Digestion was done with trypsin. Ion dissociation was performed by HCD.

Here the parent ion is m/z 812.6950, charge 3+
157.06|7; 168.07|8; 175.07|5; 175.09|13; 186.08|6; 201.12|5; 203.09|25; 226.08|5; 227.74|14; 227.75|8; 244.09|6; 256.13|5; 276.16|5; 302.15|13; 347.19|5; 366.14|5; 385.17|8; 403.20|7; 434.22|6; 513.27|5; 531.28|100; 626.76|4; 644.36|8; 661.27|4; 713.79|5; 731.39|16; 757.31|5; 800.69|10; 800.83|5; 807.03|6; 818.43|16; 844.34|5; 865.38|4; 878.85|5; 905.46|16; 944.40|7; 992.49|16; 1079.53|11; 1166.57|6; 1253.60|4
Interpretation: MAVTSSSGGSSGSSSSSSSSSIPSAEK
Estimated confidence: 99%
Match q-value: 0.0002
Observed mass: 2435.063 Da
What each peak is: int(SS-H2O) (157.06), int(SS) (175.07), a2+ (175.09), int(VT) (201.12), b2+ (203.09), int(PSA) (256.13), y2+ (276.16), b3+ (302.15), y3+ (347.19), int(PSAE) (385.17), b4+ (403.20), y4+ (434.22), y5-H2O+ (513.27), y5+ (531.28), y6+ (644.36), y7+ (731.39), p-NH3+++ (807.03), y8+ (818.43), b10+ (865.38), y9+ (905.46), y10+ (992.49), y11+ (1079.53), y12+ (1166.57), y13+ (1253.60)